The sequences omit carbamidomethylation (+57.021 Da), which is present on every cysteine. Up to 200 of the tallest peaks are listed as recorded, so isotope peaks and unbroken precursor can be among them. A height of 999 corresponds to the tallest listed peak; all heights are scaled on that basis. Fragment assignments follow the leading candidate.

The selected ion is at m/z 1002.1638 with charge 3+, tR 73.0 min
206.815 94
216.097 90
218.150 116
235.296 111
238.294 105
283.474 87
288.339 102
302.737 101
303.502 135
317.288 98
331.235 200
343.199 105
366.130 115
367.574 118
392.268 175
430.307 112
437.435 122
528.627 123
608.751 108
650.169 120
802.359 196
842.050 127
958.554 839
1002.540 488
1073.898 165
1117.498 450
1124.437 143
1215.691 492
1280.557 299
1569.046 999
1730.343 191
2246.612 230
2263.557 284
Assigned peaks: 218.150 (y2 +AK), 331.235 (y3 +I), 430.307 (y4 +V), 958.554 (y9), 1215.691 (y12 +GTV), 343.199 (b3 +KDV), 802.359 (b7), 1117.498 (b10 +LSD), 1280.557 (b11 +Y), 216.097 (internal TN), 366.130 (internal SDY)
Rank 1: KDVTNEDLSDYFSQFGTVTDAQIVIAK
Estimated confidence: 90%
PTMs: none; Protein's organism: Schistosoma mansoni; Observed mass: 3003.470 Da; Order not shown by the fragments: K1-V3, T4-D7, L8-D10, F12-F15, G16-V18, T19-I23, A26-K27

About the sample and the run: The material is from Schistosoma mansoni. Recorded for this sample: material: esophageal fragment; time: adult, 45 days after mouse infection. For digestion, trypsin was used.